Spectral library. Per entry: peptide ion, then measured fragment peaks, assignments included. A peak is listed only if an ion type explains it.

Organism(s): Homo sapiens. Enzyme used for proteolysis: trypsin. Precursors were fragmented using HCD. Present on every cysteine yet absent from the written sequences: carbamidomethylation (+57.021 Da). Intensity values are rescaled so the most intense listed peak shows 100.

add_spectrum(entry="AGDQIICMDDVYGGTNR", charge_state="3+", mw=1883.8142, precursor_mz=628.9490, mz=[104.053, 133.044, 136.076, 175.119, 244.094, 274.123, 334.162, 372.152, 407.107, 447.233, 457.242, 468.211, 485.237, 504.254, 522.133, 598.322, 667.318, 766.383, 881.413, 996.439, 1119.440], relInt=[8, 8, 99, 18, 15, 7, 14, 12, 7, 21, 10, 7, 20, 100, 18, 15, 83, 8, 7, 9, 8], annotation=["immonium M", "immonium C(cam)", "immonium Y", "y1", "b3", "int. IC", "y6^2+", "b4", "int. CMD", "y4", "a5", "b5-NH3", "b5", "y5", "int. CMDD", "b6", "y6", "y7", "y8", "y9", "b10"])
ID confidence: high, 99%

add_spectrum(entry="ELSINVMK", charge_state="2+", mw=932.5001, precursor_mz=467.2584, mz=[129.103, 130.087, 147.113, 173.129, 186.124, 200.140, 201.123, 214.118, 215.140, 225.124, 228.134, 243.135, 260.144, 278.154, 312.155, 315.165, 327.205, 377.222, 414.235, 474.241, 491.264, 539.285, 604.347, 638.355, 691.381], relInt=[16, 15, 22, 34, 5, 3, 15, 16, 62, 11, 5, 5, 4, 42, 6, 24, 4, 16, 14, 15, 75, 4, 28, 6, 100], annotation=["y1-H2O", "y1-NH3", "y1", "int. LS-CO", "int. NV-CO", "int. IN-CO", "int. LS", "int. NV", "a2", "b2-H2O", "int. IN", "b2", "y2-H2O", "y2", "b3-H2O", "int. SIN", "int. INV", "y3", "int. SINV", "y4-NH3", "y4", "b5-H2O", "y5", "b6-H2O", "y6"])
ID confidence: high, 99%

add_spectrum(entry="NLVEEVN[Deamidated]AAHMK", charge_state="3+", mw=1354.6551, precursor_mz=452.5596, mz=[110.072, 147.113, 200.140, 201.123, 209.104, 228.135, 229.118, 231.097, 241.082, 259.093, 269.107, 278.154, 327.203, 336.660, 340.147, 358.161, 386.195, 395.167, 415.212, 441.712, 456.245, 486.251, 506.234, 557.287, 672.314, 771.384, 882.420, 900.426, 1029.471], relInt=[14, 8, 100, 38, 9, 27, 39, 10, 9, 15, 8, 12, 17, 18, 9, 21, 8, 13, 18, 14, 5, 26, 21, 24, 89, 36, 9, 26, 12], annotation=["immonium H", "y1", "a2", "int. VE-CO", "int. AH", "b2", "int. VE", "int. EE-CO", "int. EE-H2O", "int. EE", "int. HM", "y2", "b3", "y6^2+", "int. AHM", "int. VEE", "y7^2+", "int. N[Deamidated]AAH", "y3", "y8-H2O^2+", "b4", "y4", "y9-H2O^2+", "y5", "y6", "y7", "y8-H2O", "y8", "y9"])
ID confidence: high, 99%